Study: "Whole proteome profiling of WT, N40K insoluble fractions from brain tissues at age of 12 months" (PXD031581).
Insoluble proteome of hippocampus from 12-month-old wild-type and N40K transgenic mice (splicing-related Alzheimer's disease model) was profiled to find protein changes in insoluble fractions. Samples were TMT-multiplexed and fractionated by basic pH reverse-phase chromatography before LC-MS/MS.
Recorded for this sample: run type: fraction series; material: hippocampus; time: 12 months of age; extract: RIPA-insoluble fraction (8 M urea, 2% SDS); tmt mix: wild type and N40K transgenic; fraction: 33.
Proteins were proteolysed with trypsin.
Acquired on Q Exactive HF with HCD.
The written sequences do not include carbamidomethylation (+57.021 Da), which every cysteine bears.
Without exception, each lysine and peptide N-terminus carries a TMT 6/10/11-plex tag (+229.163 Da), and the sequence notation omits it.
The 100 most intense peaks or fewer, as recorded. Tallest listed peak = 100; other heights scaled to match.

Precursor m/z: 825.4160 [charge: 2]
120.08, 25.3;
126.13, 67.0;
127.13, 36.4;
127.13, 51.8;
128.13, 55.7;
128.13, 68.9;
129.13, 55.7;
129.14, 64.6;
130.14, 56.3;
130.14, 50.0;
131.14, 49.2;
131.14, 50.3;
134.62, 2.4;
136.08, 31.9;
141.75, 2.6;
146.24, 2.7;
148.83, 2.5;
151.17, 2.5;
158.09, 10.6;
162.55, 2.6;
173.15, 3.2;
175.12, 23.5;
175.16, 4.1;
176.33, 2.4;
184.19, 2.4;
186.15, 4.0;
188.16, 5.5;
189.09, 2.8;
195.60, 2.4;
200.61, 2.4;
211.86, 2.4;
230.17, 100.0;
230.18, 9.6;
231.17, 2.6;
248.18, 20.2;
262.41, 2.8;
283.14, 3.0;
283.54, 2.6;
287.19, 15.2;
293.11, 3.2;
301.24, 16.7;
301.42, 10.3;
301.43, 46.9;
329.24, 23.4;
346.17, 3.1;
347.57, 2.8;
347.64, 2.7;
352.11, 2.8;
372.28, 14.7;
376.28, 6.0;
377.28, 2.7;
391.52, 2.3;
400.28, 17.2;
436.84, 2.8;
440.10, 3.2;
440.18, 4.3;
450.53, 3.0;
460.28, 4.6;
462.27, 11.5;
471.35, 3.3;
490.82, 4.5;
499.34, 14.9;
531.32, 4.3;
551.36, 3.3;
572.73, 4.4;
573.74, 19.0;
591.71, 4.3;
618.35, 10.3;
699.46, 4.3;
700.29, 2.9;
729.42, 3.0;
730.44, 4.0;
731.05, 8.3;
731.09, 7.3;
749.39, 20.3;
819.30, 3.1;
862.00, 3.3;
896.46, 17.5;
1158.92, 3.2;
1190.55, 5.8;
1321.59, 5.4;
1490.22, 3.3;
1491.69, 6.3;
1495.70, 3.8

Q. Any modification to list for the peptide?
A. No, nothing to report.

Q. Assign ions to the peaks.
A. 120.08 = imm(F), 126.13 = reporter ion, 127.13 = reporter ion, 127.13 = reporter ion, 128.13 = reporter ion, 128.13 = reporter ion, 129.13 = reporter ion, 129.14 = reporter ion, 130.14 = reporter ion, 130.14 = reporter ion, 131.14 = reporter ion, 131.14 = reporter ion, 136.08 = imm(Y), 158.09 = y1-NH3, 175.12 = y1, 230.17 = tag ion, 231.17 = tag ion isotope, 301.24 = a1, 329.24 = b1, 346.17 = y3-NH3, 440.18 = internal FYE, 460.28 = b2, 462.27 = y4, 531.32 = b3, 618.35 = b4, 749.39 = b5, 896.46 = b6, 1190.55 = y10, 1321.59 = y11

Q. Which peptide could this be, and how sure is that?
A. VMASMFYEVSTR
Confidence in the match: 99%

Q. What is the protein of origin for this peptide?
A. Multifunctional protein CAD (Cad, B2RQC6), residues 1964 to 1975.